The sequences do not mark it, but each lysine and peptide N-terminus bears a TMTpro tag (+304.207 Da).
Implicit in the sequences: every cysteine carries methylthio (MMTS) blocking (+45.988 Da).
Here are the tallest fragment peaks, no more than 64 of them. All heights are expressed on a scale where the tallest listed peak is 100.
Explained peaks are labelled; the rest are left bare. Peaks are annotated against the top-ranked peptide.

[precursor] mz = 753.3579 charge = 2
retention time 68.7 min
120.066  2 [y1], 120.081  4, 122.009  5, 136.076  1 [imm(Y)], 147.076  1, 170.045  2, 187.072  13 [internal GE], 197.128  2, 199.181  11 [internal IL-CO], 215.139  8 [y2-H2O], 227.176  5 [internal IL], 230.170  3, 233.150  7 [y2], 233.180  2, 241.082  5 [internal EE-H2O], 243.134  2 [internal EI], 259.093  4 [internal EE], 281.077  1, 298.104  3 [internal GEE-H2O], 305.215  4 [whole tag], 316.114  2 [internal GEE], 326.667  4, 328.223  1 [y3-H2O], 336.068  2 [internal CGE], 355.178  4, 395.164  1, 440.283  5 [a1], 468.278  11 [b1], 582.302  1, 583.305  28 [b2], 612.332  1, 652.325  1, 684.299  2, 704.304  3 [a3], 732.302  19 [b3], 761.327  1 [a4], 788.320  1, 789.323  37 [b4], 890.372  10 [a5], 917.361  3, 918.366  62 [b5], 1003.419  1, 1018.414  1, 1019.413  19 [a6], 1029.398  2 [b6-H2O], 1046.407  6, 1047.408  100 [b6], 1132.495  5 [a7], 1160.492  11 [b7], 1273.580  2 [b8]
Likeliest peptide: YDCGEEILIT, 0.99
PTMs: only the fixed ones
Molecular formula: C59[13C]7H105N11[15N]2O22S2
Theoretical neutral mass: 1504.7114 Da
Error: -6.7 ppm
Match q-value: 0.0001
Precursor neutral mass: 1504.701 Da
Termini: one end was not made by the enzyme
Residues whose order the peaks leave open: none

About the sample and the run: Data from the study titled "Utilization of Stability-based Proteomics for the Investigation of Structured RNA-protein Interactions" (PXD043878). Taxon: Homo sapiens. Conditions of this sample: strain: LNCaP; material: nuclear lysate. The peptides result from digestion with trypsin. Setup: Orbitrap Exploris 480, HCD.